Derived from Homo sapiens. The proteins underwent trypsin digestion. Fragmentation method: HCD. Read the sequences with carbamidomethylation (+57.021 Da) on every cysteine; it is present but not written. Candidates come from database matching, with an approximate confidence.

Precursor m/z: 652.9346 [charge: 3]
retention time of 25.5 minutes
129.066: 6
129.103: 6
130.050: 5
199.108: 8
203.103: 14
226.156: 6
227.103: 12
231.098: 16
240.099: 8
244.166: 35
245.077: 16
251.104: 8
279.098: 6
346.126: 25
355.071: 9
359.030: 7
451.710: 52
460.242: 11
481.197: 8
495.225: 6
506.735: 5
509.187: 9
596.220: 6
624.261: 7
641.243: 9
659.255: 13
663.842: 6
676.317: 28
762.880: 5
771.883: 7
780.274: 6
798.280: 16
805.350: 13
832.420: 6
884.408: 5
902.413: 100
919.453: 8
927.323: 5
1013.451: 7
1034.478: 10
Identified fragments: y2+ = 244.166, y4+ = 460.242, y6+ = 676.317, y8+ = 902.413, y8++ = 451.710, b2+ = 231.098, b3+ = 346.126, b4+ = 509.187, b5+ = 596.220, b7+ = 798.280, b8+ = 927.323, y1-H2O+ = 129.103, y2-H2O+ = 226.156, y8-H2O+ = 884.408, y9-NH3+ = 1013.451, y9-H2O++ = 506.735, b7-H2O+ = 780.274, a2+ = 203.103, a4+ = 481.197, internal-PE-CO = 199.108, internal-PE = 227.103, internal-ED = 245.077, internal-YS = 251.104, internal-DY = 279.098, internal-PESESE = 659.255
Proposed peptide: TEDYSSDEQPESESEPK [high]
Formula: C79H117N19O39; Monoisotopic mass: 1955.7756 Da; Backbone bonds with an ion: 10 of 16; Neutral mass: 1955.782 Da; Residues whose order the peaks leave open: T1-E2, S6-D7, P10-E11, S12-E13, S14-E15, P16-K17